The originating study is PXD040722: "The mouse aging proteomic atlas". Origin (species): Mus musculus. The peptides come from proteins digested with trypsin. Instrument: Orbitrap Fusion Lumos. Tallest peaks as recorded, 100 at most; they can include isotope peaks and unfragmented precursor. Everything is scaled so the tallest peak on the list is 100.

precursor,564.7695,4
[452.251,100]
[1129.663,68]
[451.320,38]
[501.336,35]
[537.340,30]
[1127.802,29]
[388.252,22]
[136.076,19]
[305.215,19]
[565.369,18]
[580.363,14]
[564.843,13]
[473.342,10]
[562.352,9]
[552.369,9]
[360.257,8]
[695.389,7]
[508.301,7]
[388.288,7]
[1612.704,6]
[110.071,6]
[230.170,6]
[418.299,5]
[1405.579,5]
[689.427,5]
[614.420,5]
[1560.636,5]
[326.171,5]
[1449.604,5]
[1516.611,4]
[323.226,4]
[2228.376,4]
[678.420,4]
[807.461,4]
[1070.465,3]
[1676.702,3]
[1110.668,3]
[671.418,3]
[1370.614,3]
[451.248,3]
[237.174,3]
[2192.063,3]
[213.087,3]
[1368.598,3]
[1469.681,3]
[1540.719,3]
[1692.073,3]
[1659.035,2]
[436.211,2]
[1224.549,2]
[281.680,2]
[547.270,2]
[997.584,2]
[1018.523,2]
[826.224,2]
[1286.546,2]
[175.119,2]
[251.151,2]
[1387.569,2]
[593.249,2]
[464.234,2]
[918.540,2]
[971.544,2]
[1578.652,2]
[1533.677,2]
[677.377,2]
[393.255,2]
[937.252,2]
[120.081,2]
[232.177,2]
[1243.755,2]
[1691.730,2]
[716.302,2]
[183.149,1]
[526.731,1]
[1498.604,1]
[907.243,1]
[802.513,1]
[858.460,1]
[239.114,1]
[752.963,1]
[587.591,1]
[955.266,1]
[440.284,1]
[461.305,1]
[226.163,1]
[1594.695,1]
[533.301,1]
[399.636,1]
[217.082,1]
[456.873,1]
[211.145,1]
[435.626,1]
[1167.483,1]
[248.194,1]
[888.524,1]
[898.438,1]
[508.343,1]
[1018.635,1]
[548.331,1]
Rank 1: (tmtpro)-M(ox)LLEYTDSSYDEK(tmtpro) plus a calcium ion in place of two protons (+37.947 Da), site not determined, 90%
Source protein: Glutathione S-transferase Mu 1 (Gstm1, P10649)
Measured neutral mass: 2255.049 Da
Fragment assignments: y1 +K(tmtpro) = 451.32; y1^2+ = 226.16; y2 +E = 580.36; y3 +D = 695.39; y4 +Y = 858.46; y7^2+ +D(ca)SS = 593.25; y8 +T = 1286.55; y9 +Y = 1449.60; y10 +E = 1578.65; y11 +L = 1691.73; b1 +(tmtpro)-M(ox) = 452.25; b3 +LL = 678.42; b4 +E = 807.46; b7 +YTD(ca) = 1224.55; b11 = 1676.70; y2-H2O = 562.35; y2-H2O^2+ = 281.68; y3-H2O = 677.38; y7-H2O = 1167.48; y9-H2O^2+ = 716.30; y10-H2O = 1560.64; b2-CH4SO = 501.34; b3-CH4SO = 614.42; b11-CH4SO = 1612.70; a2 = 537.34; immonium Y = 136.08; intact tag = 305.22